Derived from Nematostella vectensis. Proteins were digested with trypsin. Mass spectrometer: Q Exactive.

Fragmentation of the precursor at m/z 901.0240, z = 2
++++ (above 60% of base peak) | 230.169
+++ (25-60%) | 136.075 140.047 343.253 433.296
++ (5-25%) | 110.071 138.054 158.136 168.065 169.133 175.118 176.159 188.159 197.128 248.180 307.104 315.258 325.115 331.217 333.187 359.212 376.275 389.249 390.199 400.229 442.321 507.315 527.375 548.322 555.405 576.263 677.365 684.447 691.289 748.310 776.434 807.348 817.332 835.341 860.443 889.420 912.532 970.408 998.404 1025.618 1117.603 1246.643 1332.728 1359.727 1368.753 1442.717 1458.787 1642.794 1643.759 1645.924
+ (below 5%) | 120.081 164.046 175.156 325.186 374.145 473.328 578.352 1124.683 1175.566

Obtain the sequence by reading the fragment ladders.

In neutral form, the 2+ precursor at m/z 901.0240 has a mass of 1800.033 Da.

y series, C-terminal end first, starting from the mass of water plus a proton (19.018):
y1 376.275: +357.257 = K(+229.16)
y2 433.296: +57.021 = G
y3 548.322: +115.026 = maybe D
y4 677.365: +129.043 = E
y5 776.434: +99.069 = V
y(n) 1117.603: +341.169 = an open gap
y(n) 1246.643: +129.040 = E
y(n) 1359.727: +113.084 = L/I
y(n) 1458.787: +99.060 = V
Last y -> MH+ (whole peptide): 342.25 = L/I with the terminal +229.16

b series (read from the N-terminus; start 1.007, a proton):
b1 343.253: +342.246 = L/I with the terminal +229.16
b2 442.321: +99.068 = V
b3 555.405: +113.084 = L/I
b4 684.447: +129.042 = E
b(n) 912.532: +228.085 = possibly M + P, or N + N (order not shown)
b(n) 1025.618: +113.086 = L/I
b(n) 1124.683: +99.065 = V
b(n) 1368.753: +244.070 = possibly D + E, or M(+15.99) + P (order not shown)
Beyond the last b ion, up to the whole peptide (MH+, less water): 414.28 = possibly G + K(+229.16) (order not shown)

Together the steps give [+229.1629]-LVLE(228.085 Da)LVE(115.026 Da)GK[+229.1629], with each open stretch written as its mass. Any L could be I.

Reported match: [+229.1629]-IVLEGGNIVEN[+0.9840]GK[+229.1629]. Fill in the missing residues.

The gap of 228.085 is GGN, calculated 228.086.
The gap of 115.026 is N[+0.9840], calculated 115.027.
The peptide's calculated mass is 1800.040 Da.

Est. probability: 95%
Marked peaks: whole tag (230.169), a1 (315.258), b1 (343.253), y1 (376.275), y2 (433.296), b2 (442.321), y3 (548.322), b3 (555.405), y4 (677.365), b4 (684.447), y5 (776.434), b7 (912.532), b8 (1025.618), y9 (1117.603), b9 (1124.683), y10 (1246.643), y11 (1359.727), b11 (1368.753), y12 (1458.787)